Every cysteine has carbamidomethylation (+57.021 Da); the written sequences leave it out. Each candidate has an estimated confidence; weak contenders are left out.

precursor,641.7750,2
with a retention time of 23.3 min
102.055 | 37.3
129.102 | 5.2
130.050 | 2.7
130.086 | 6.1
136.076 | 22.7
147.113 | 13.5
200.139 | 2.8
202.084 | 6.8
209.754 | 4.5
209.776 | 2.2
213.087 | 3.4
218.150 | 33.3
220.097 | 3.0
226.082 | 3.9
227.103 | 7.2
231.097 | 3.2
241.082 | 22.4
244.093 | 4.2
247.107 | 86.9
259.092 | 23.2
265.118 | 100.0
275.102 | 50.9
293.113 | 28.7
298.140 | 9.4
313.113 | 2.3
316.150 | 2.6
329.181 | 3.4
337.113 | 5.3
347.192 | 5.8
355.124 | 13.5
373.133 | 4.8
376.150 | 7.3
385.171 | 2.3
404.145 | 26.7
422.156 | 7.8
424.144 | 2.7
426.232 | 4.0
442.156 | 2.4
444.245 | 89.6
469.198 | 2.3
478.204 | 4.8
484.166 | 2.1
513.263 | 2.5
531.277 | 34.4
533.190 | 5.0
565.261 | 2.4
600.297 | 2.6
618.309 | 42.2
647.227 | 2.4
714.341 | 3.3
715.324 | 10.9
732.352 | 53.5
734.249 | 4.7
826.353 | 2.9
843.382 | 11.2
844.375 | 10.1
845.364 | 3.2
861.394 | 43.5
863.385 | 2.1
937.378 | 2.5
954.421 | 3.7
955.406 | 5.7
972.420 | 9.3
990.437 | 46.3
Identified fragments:
102.06: a1
129.10: y1-18
130.09: y1-17
136.08: Y immonium
147.11: y1
200.14: y2-18
202.08: internal NS
218.15: y2
226.08: internal EN-18
227.10: internal PE
231.10: internal EE-28
241.08: internal EE-18
244.09: internal EN
259.09: internal EE
265.12: a2
275.10: b2-18
293.11: b2
298.14: internal PEA
329.18: y3-18
347.19: y3
355.12: internal EEN-18
373.13: internal EEN
385.17: internal SPEA
404.15: b3-18
422.16: b3
426.23: y4-18
444.25: y4
513.26: y5-18
531.28: y5
533.19: b4-18
600.30: y6-18
618.31: y6
647.23: b5-18
714.34: y7-18
715.32: y7-17
732.35: y7
843.38: y8-18
844.38: y8-17
861.39: y8
972.42: y9-18
990.44: y9
Likeliest peptide: EYEENSSPEAK
Certainty: 0.99
Chemical formula: C53H79N13O24
Mass error: -0.5 ppm
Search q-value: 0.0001
Precursor neutral mass: 1281.535 Da
Order taken from the database: E1-Y2

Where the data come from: The sample was obtained from Arabidopsis thaliana. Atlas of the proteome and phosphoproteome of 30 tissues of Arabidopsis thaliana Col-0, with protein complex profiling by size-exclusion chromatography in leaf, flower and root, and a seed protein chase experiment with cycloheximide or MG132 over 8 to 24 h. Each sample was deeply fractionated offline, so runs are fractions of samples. The sample: strain: Columbia-0; genotype: wild type. Proteolysis: trypsin. The fragmentation method was HCD, and the measurements were made on Q Exactive HF.